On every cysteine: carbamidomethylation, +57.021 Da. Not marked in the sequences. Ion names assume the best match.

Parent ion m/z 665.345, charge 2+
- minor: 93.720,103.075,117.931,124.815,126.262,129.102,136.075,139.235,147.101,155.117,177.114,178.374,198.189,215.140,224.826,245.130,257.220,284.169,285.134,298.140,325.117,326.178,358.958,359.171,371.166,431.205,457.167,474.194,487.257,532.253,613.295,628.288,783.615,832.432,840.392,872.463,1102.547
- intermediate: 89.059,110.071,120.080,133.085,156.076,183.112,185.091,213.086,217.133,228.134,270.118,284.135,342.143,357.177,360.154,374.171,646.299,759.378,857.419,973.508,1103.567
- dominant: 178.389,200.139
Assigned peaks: a2 (200.139), y2 (284.135), imm F (120.080), b2 (228.134), y6 (759.378), imm H (110.071), b3 (357.177), y5 (646.299), y8 (973.508), y9 (1102.547), y4 (532.253), y8++ (487.257), y3 (431.205), y7 (872.463), y5-H2O (628.288)
Suggested sequence: NIETIINTFHQ (confidence 0.99)
Mods: none; Calculated monoisotopic mass: 1328.6725 Da; Bond coverage: 8 of 10; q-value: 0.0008; Protein match: Protein S100-A9 (S100A9, P06702); Residues: 11-21; Organism: Homo sapiens; Observed mass: 1328.675 Da; Specificity: one end was not made by the enzyme

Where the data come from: The sample originates from Homo sapiens. Sample details: material: facial skin (microdermabrasion sample). Enzymatic digestion was performed using trypsin. Setup: Orbitrap Fusion Lumos, HCD.